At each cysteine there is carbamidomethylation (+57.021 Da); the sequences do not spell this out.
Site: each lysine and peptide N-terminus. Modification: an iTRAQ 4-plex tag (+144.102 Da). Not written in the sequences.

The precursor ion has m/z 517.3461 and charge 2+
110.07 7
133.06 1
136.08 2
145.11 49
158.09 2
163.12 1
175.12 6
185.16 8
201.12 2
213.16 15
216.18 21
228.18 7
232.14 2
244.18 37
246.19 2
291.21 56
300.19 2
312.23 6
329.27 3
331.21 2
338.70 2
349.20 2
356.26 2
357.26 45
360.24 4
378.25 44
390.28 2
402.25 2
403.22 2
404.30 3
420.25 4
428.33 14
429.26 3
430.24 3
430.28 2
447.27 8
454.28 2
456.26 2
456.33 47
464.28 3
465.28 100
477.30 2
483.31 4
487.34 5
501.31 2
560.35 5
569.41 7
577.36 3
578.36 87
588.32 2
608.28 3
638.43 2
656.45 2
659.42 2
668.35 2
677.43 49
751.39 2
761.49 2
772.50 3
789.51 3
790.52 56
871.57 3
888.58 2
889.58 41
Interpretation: VLVISSK
Confidence: 99%
Other possibilities: -
Modified residues: only the fixed ones
Elemental formula: C42[13C]6H88N10[15N]2O12
Error: -1.0 ppm
Bond coverage: 6 of 6
Protein's organism: Mus musculus
Peaks accounted for: y1 (291.21) | y2 (378.25) | y3 (465.28) | y4 (578.36) | y5 (677.43) | y6 (790.52) | b1 (244.18) | b2 (357.26) | b3 (456.33) | b4 (569.41) | b5 (656.45) | y2-H2O (360.24) | y3-H2O (447.27) | y4-H2O (560.35) | y5-H2O (659.42) | y6-H2O (772.50) | b5-H2O (638.43) | a1 (216.18) | a2 (329.27) | a3 (428.33) | int. LV-CO (185.16) | int. IS (201.12) | int. LV (213.16) | int. VIS (300.19) | intact tag (145.11)

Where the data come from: Sample: Mus musculus. Sample details: material: sperm; itraq mix: Cmtm4 knockout and wild type. enzyme=trypsin. Which instrument? Q Exactive.